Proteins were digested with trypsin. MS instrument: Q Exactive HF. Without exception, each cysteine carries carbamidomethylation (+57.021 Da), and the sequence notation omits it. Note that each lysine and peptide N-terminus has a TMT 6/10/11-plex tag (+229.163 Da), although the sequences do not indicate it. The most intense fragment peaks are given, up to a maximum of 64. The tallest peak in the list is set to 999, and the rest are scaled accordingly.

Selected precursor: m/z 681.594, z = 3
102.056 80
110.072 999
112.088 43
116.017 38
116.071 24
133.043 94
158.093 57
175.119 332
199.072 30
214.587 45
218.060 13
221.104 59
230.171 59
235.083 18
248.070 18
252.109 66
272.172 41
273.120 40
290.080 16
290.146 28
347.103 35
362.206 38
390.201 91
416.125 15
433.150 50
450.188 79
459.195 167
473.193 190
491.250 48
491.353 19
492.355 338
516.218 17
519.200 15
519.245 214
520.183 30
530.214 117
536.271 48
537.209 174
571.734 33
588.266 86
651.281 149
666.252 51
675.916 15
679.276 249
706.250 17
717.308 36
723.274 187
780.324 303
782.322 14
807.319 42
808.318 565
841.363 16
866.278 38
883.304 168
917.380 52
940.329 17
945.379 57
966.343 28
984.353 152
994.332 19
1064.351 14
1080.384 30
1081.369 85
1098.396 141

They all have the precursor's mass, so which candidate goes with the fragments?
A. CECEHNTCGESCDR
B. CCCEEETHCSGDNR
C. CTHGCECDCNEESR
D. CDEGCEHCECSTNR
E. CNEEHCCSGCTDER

Option A. b and y ions matched: 15 for A, 2 for B, 3 for C, 2 for D and 4 for E.

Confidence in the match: 0.99
Annotation:
mz,ion
102.056,Imm-E
110.072,Imm-H
112.088,Imm-R-17
133.043,Imm-C(cam)
158.093,y1-17
175.119,y1
218.060,internal CG
230.171,intact tag
248.070,internal SC
252.109,internal HN
273.120,y2-17
290.080,internal EC
290.146,y2
347.103,internal CGE
362.206,a1
390.201,b1
433.150,y3-17
473.193,b5(2+)
491.250,a2
519.200,y4-18
519.245,b2
520.183,y4-17
530.214,b6(2+)
537.209,y4
571.734,b7-18(2+)
651.281,a3
666.252,y5
675.916,prec-17(3+)
679.276,b3
706.250,y6-17
723.274,y6
780.324,a4
808.318,b4
866.278,y7-17
883.304,y7
917.380,a5
945.379,b5
966.343,y8-18
984.353,y8
1080.384,y9-18
1081.369,y9-17
1098.396,y9